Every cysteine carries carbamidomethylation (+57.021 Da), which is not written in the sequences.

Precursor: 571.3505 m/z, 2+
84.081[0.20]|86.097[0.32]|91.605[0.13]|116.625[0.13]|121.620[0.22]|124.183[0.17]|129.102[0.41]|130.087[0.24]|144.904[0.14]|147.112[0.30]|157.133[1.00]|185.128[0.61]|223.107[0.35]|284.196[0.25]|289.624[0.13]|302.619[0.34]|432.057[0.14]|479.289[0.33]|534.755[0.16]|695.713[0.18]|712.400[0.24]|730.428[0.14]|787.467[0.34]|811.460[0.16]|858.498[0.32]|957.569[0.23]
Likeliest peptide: AIVAGKEQVVK (confidence 90%)
PTMs: none
Error: -0.2 ppm
Share of listed intensity explained: 63%
Observed mass: 1140.686 Da
Order not fixed by the main ion series: A1-I2, G5-V10
Annotated peaks: 147.112 is y1; 787.467 is y7; 858.498 is y8; 957.569 is y9; 479.289 is y9²⁺; 185.128 is b2; 284.196 is b3; 129.102 is y1-H2O; 130.087 is y1-NH3; 157.133 is a2; 84.081 is imm. K-NH3; 86.097 is imm. L/I

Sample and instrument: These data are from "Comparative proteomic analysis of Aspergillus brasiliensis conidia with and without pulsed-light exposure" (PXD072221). The sample comes from Aspergillus brasiliensis CBS 101740. Sample details: strain: CBS 101740; material: conidia; treatment: pulsed light; dose: 1.24 J/cm2. Proteins were subjected to digestion with trypsin. The peptides were measured on Q Exactive HF.